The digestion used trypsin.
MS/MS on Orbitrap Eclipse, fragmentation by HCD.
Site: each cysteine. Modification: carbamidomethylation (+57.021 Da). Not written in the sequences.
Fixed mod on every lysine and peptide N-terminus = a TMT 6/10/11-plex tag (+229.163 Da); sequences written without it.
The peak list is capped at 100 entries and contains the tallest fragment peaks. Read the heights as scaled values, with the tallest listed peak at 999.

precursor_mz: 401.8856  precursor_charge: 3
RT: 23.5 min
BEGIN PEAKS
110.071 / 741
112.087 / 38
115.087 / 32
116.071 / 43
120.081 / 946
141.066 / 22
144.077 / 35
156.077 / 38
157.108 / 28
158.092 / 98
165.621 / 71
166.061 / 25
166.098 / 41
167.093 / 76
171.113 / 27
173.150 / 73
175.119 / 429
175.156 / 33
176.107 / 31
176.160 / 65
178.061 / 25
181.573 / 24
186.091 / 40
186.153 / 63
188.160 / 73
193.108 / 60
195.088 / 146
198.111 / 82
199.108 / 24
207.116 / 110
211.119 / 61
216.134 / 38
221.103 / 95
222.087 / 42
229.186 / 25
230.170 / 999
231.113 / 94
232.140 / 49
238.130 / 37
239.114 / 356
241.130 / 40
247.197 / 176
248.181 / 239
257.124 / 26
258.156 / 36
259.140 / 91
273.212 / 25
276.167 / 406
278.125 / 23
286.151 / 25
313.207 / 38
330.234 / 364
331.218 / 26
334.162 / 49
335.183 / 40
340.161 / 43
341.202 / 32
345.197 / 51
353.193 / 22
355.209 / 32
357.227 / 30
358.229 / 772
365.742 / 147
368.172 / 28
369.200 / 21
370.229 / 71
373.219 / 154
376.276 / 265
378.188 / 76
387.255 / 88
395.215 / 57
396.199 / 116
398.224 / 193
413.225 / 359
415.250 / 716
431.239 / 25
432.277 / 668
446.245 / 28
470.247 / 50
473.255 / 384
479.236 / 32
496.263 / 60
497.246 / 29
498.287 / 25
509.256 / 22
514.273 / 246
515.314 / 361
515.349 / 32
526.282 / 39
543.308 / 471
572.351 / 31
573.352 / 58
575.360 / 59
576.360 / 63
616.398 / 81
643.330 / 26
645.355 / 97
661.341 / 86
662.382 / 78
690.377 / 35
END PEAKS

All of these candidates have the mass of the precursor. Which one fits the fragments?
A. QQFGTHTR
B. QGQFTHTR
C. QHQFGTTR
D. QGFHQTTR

Select B (QGQFTHTR). Per candidate, the matched b and y ions number 8 for A, 10 for B, 3 for C and 4 for D.

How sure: 0.99
Peak labels: 230.17 is cleaved tag, 120.08 is immonium F, 358.23 is b1, 110.07 is immonium H, 415.25 is b2, 543.31 is b3, 175.12 is y1, 276.17 is y2, 330.23 is a1, 515.31 is a3, 413.23 is y3, 239.11 is internal TH, 514.27 is y4, 398.22 is b2-NH3, 396.20 is y3-NH3, 207.12 is y3++, 158.09 is y1-NH3, 221.10 is internal TH-H2O, 259.14 is y2-NH3, 387.26 is a2, 661.34 is y5, 198.11 is y3-H2O++, 662.38 is a4, 211.12 is internal TH-CO, 496.26 is y4-H2O, 395.22 is y3-H2O, 340.16 is internal THT, 526.28 is b3-NH3, 112.09 is immonium R-NH3, 258.16 is y2-H2O, 690.38 is b4, 497.25 is y4-NH3, 157.11 is y1-H2O, 643.33 is y5-H2O